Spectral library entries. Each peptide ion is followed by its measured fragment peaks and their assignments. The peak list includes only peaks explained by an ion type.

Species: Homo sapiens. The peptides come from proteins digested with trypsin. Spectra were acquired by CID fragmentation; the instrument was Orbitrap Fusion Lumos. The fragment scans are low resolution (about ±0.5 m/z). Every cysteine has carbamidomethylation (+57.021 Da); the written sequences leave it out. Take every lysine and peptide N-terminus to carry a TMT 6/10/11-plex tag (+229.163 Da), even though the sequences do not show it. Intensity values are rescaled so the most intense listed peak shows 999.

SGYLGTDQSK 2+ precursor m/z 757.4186
[923.61, 999] [b7]
[591.47, 861] [y3]
[864.57, 452] [y6]
[537.37, 323] [b3]
[650.48, 295] [b4]
[748.60, 270] [p-H2O^2]
[977.65, 252] [y7]
[1197.80, 163] [y9]
[574.43, 145] [y3-NH3]
[706.52, 126] [y4]
[509.38, 118] [a3]
[1051.61, 115] [b8]
[463.34, 114] [y2]
[807.54, 90] [y5]
[376.27, 88] [y1]
[1138.68, 82] [b9]
[808.57, 81] [b6]
[622.48, 65] [a4]
[374.24, 65] [b2]
[1140.76, 61] [y8]
[573.43, 53] [y3-H2O]
[317.23, 45] [b1]
[905.59, 40] [b7-H2O]
[924.71, 24] [b7 iso1]
[865.48, 19] [y6 iso1]
[978.58, 18] [y7 iso1]
Probability correct: 0.99